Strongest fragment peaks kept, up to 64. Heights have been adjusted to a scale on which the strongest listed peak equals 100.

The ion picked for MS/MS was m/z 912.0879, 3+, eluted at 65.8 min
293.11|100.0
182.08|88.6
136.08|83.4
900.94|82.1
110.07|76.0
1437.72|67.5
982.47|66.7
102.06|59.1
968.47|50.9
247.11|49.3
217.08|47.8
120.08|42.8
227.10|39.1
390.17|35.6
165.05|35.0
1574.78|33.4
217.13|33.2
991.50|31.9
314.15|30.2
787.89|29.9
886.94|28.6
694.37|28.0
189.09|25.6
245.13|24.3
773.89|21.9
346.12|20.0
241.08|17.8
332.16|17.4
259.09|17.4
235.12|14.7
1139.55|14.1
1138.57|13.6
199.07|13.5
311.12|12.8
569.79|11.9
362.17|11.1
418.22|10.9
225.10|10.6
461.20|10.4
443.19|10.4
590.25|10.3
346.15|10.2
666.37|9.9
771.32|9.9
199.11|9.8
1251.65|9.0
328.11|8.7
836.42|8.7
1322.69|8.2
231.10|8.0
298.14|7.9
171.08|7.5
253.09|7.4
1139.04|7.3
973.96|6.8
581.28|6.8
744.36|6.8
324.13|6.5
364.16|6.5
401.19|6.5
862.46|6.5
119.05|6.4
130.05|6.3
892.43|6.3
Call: NFRYLPAEFLADHPEYPFSEEY (very high, 99%)
Modified residues: none; Calculated monoisotopic mass: 2733.2387 Da; Mass error: +1.1 ppm; Matched intensity: 85%; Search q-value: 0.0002; From protein: Aldo-keto reductase family 1, member C12 (Akr1c12, Q91X42); Residues: 302-323; Species: Mus musculus
Peaks accounted for: y1+ (182.08), y2+ (311.12), y6+ (771.32), b3+ (418.22), b4+ (581.28), b5+ (694.37), b7+ (862.46), b8+ (991.50), b9+ (1138.57), b9++ (569.79), b10+ (1251.65), b11+ (1322.69), b12+ (1437.72), b13+ (1574.78), b13++ (787.89), b14++ (836.42), b15++ (900.94), b16++ (982.47), y2-H2O+ (293.11), b3-NH3+ (401.19), b15-NH3++ (892.43), b16-NH3++ (973.96), b19-H2O++ (1139.04), a5+ (666.37), int SE-CO (189.09), int SE-H2O (199.07), int PE-CO (199.11), int SE (217.08), int PF-CO (217.13), int DH-CO (225.10), int PE (227.10), int EE-CO (231.10), int HP (235.12), int EE-H2O (241.08), int PF (245.13), int DH (253.09), int EE (259.09), int PAE (298.14), int PFS-H2O (314.15), int ADH (324.13), int SEE-H2O (328.11), int PFS (332.16), int SEE (346.12), int HPE-H2O (346.15), int HPE (364.16), int PEY (390.17), int PFSE (461.20), int PFSEE (590.25), imm. E (102.06), imm. H (110.07), imm. F (120.08), imm. Y (136.08), b19-H2O++ isotope (1139.55)

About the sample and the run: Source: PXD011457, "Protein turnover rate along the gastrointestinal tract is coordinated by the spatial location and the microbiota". Organism: Mus musculus. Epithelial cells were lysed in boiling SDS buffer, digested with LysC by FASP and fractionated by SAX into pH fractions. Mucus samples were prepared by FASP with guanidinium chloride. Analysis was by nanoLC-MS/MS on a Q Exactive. Recorded for this sample: treatment: germ-free. Fragmented by HCD.